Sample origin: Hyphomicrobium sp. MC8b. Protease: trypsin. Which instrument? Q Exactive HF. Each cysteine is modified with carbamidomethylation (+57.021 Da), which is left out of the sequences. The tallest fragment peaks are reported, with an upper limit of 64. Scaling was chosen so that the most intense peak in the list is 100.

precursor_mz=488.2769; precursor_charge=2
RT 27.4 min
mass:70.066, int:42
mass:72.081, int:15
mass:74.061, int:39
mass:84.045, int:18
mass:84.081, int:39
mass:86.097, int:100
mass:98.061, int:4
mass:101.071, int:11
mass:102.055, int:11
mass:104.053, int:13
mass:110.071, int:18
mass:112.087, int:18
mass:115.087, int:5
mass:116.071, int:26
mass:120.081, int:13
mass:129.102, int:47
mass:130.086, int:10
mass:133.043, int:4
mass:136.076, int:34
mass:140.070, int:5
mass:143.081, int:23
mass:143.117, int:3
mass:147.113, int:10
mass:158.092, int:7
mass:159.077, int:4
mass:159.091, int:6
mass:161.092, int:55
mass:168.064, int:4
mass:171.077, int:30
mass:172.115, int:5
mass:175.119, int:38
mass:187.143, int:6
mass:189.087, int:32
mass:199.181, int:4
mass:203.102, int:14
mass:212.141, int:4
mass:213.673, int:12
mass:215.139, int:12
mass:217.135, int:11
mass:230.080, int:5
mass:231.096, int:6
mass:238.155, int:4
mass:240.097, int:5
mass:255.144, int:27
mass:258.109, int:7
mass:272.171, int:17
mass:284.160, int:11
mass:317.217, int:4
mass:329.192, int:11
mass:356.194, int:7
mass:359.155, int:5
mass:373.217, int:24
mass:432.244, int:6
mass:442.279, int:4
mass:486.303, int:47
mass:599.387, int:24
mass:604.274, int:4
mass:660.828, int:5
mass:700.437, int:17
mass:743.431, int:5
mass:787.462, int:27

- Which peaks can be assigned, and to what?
  175.119 is y1; 272.171 is y2; 373.217 is y3; 486.303 is y4; 599.387 is y5; 700.437 is y6; 787.462 is y7; 189.087 is b2; 158.092 is y1-NH3; 255.144 is y2-NH3; 356.194 is y3-NH3; 171.077 is b2-H2O; 258.109 is b3-H2O; 359.155 is b4-H2O; 74.061 is a1; 161.092 is a2; 187.143 is int. TL-CO; 215.139 is int. TL; 70.066 is Imm-P; 86.097 is Imm-L/I; 112.087 is Imm-R-NH3

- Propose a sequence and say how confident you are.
  TSSTLITPR
ID confidence: very strong, 99%

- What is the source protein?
  Phosphate-specific transport system accessory protein PhoU (SAMN04488557_0427, A0A1I7MV95, Hyphomicrobium facile), residues 228 to 236 (other genes whose proteins hold it: 1).